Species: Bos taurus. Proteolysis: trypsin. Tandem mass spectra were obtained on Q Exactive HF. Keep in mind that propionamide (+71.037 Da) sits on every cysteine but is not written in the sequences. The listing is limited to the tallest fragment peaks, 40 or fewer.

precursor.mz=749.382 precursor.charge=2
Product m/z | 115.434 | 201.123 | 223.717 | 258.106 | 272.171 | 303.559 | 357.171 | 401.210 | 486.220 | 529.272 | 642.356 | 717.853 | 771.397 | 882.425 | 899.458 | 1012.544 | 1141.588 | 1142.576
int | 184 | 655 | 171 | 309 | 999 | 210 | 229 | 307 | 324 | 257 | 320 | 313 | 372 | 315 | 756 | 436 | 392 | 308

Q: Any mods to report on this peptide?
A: No, nothing to report.

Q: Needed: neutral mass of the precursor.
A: That works out to 1496.749 Da: (m/z − 1.00728) × 2.

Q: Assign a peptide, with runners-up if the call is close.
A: {"DLQELQELQEPR": 0.99}

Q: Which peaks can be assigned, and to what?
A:
- a2+, 201.12
- internal QE, 258.11
- y2+, 272.17
- b3+, 357.17
- y3+, 401.21
- b4+, 486.22
- y4+, 529.27
- y5+, 642.36
- y6+, 771.40
- y7-NH3+, 882.43
- y7+, 899.46
- y8+, 1012.54
- y9+, 1141.59

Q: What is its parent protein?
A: Guanylin (GUCA2A, E1BIM0), residues 78 to 89.

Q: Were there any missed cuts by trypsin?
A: Count: 0.

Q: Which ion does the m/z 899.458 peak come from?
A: m/z 899.458 is assigned as y7+, that is, the last 7 residues (QELQEPR), charge 1+.